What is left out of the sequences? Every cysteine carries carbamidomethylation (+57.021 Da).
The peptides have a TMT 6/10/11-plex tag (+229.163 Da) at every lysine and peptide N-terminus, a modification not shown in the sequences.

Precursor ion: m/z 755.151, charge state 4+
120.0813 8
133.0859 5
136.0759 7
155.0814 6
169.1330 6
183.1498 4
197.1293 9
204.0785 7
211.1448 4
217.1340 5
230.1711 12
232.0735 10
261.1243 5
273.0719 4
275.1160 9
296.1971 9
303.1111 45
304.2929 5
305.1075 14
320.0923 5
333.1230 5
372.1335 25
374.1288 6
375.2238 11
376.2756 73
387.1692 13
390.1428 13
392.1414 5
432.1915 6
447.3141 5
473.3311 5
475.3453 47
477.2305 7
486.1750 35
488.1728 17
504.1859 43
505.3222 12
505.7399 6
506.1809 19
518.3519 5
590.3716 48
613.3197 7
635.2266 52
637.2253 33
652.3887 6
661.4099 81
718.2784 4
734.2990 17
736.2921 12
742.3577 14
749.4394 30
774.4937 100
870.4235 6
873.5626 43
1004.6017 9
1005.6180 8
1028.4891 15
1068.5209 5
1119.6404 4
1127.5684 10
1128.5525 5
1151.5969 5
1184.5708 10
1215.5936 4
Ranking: {"GYYEQTGVGPLPVVLFN[Deamidated]GM[Oxidation]PFEK": "95%"}
Modified residues: deamidation on N17 and oxidation on M19 | Formula: C136[13C]8H215N27[15N]2O39S | Calculated mass: 3016.5662 Da | Matched intensity: 23% | Bond coverage: 12 of 22 | Observed mass: 3016.575 Da
Fragment annotation:
120.0813: immonium F
136.0759: immonium Y
230.1711: whole tag
296.1971: int PVV
320.0923: int N[Deamidated]GM[Oxidation]
375.2238: y4++
376.2756: y1+
505.3222: y2+
613.3197: b3+
652.3887: y3+
742.3577: b4+
749.4394: y4+
870.4235: b5+
1028.4891: b7+
1068.5209: y7+
1127.5684: b8+
1151.5969: y8-CH4SO+
1184.5708: b9+
1215.5936: y8+

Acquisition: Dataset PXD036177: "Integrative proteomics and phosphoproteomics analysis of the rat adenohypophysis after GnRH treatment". In terms of species, the sample is from Rattus norvegicus. Sample details: material: adenohypophysis; multiplexed conditions: negative control and GnRH (gonadorelin) treated. Proteolytic enzyme: trypsin. Recorded with HCD fragmentation (instrument: Q Exactive HF).